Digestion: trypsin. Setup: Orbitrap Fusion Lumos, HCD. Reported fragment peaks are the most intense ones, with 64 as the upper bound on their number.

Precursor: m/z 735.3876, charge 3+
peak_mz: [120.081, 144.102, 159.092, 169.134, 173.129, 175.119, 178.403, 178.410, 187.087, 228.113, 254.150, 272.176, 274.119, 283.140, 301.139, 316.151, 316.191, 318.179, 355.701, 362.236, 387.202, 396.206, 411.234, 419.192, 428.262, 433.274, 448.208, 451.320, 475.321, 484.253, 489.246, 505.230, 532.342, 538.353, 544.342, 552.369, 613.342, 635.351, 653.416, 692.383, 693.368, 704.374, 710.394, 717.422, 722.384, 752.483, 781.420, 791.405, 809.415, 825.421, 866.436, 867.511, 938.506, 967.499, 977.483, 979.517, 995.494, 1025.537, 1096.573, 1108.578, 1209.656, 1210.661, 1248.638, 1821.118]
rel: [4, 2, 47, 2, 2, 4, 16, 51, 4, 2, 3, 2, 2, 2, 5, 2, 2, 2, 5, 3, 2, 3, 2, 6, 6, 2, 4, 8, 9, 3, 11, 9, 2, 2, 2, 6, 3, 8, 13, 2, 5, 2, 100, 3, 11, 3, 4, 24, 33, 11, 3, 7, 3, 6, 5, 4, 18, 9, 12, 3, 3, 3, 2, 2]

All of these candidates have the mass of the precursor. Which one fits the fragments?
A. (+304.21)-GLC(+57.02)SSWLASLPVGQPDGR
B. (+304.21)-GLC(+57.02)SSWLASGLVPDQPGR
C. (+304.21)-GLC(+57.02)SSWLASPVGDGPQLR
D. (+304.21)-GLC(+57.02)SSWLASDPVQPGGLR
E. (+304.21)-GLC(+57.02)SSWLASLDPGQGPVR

E: (+304.21)-GLC(+57.02)SSWLASLDPGQGPVR. Tally of matched b and y ions: 13 for A, 12 for B, 12 for C, 12 for D and 17 for E.

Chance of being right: 99%
Marked peaks: Imm-W = 159.092; y1 = 175.119; internal-GPV = 254.150; internal-SW = 274.119; internal-PGQ = 283.140; internal-SLD = 316.151; y7++ = 355.701; b1 = 362.236; internal-SWL = 387.202; y4-NH3 = 411.234; y4 = 428.262; b2 = 475.321; y6 = 613.342; b3 = 635.351; y7-NH3 = 693.368; b4-H2O = 704.374; y7 = 710.394; b4 = 722.384; a5 = 781.420; b5-H2O = 791.405; b5 = 809.415; y8 = 825.421; y9 = 938.506; a6 = 967.499; b6-H2O = 977.483; b6 = 995.494; y10 = 1025.537; y11 = 1096.573; b7 = 1108.578; y12 = 1209.656; y12 M+1 = 1210.661; b9-H2O = 1248.638